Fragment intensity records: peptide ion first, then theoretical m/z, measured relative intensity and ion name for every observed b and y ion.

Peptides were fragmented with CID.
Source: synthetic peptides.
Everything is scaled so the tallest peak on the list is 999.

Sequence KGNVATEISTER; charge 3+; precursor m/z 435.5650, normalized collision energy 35
246.624 129 [y4^2]
286.164 32 [b6^2]
303.166 193 [y5^2]
304.162 97 [y2]
350.685 97 [b7^2]
367.688 32 [y6^2]
399.235 97 [b4]
405.209 258 [y3]
407.227 548 [b8^2]
418.211 451 [y7^2]
450.743 322 [b9^2]
470.272 97 [b5]
492.241 999 [y4]
560.286 64 [y10^2]
571.320 64 [b6]
605.325 193 [y5]
700.362 483 [b7]
813.446 97 [b8]

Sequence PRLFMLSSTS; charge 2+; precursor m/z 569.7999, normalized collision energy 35
207.098 110 [y2]
254.161 60 [b2]
294.130 60 [y3]
367.245 50 [b3]
379.723 30 [b6^2]
381.162 110 [y4]
423.239 180 [b7^2]
466.755 130 [b8^2]
494.246 559 [y5]
514.314 320 [b4]
517.279 639 [b9^2]
521.273 110 [y9^2]
625.286 90 [y6]
645.354 310 [b5]
758.438 999 [b6]
772.355 50 [y7]
845.470 569 [b7]
885.439 60 [y8]
932.502 440 [b8]
1033.550 70 [b9]
1041.540 10 [y9]

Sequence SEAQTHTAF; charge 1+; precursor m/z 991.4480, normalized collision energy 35
475.230 140 [y4]
517.225 10 [b5]
576.278 60 [y5]
654.284 260 [b6]
704.336 40 [y6]
755.332 999 [b7]
775.373 200 [y7]
826.369 929 [b8]

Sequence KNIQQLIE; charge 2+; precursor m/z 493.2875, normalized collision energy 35
148.060 170 [y1]
261.145 170 [y2]
306.677 10 [b5^2]
356.229 50 [b3]
363.219 300 [b6^2]
374.229 60 [y3]
419.761 999 [b7^2]
484.288 220 [b4]
502.287 60 [y4]
612.346 110 [b5]
630.346 50 [y5]
725.430 500 [b6]
743.430 10 [y6]
838.515 889 [b7]

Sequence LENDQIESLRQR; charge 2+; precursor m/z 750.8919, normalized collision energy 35
243.134 20 [b2]
303.178 50 [y2]
357.177 20 [b3]
451.264 20 [y7^2]
459.279 20 [y3]
472.204 40 [b4]
515.294 999 [y8^2]
572.363 70 [y4]
599.807 30 [b10^2]
600.262 40 [b5]
629.829 559 [y10^2]
659.395 190 [y5]
663.836 20 [b11^2]
694.350 40 [y11^2]
713.346 20 [b6]
788.437 30 [y6]
842.389 30 [b7]
901.521 30 [y7]
1029.580 20 [y8]
1198.606 70 [b10]
1326.665 100 [b11]

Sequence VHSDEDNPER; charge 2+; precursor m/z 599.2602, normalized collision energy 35
175.119 10 [y1]
237.135 310 [b2]
324.167 50 [b3]
401.214 60 [y3]
439.194 20 [b4]
515.257 210 [y4]
549.726 390 [y9^2]
568.236 60 [b5]
630.284 30 [y5]
683.263 200 [b6]
759.327 60 [y6]
797.306 50 [b7]
874.354 140 [y7]
961.386 999 [y8]
1023.401 30 [b9]

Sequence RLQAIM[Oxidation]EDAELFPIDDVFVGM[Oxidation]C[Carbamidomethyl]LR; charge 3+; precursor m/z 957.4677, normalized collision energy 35
326.649 28 [y5^2]
448.234 111 [y3]
449.717 28 [y7^2]
522.761 55 [b9^2]
582.372 111 [b5]
587.282 222 [b10^2]
595.269 139 [y4]
643.824 444 [b11^2]
652.291 943 [y5]
717.358 611 [b12^2]
719.347 999 [y12^2]
729.408 83 [b6]
751.359 444 [y6]
765.885 55 [b13^2]
792.881 472 [y13^2]
822.427 111 [b14^2]
849.423 83 [y14^2]
858.450 111 [b7]
898.427 666 [y7]
913.944 83 [y15^2]
937.454 139 [b16^2]
973.477 139 [b8]
986.988 278 [b17^2]
997.496 111 [y8]
1044.514 55 [b9]
1060.522 389 [b18^2]
1110.056 943 [b19^2]
1112.523 166 [y9]
1138.567 250 [b20^2]
1145.015 28 [y19^2]
1173.557 222 [b10]
1212.085 250 [b21^2]
1227.550 194 [y10]
1286.641 333 [b11]
1292.100 111 [b22^2]
1301.105 694 [y22^2]
1340.634 83 [y11]
1348.642 472 [b23^2]
1433.709 583 [b12]
1437.687 860 [y12]
1584.755 83 [y13]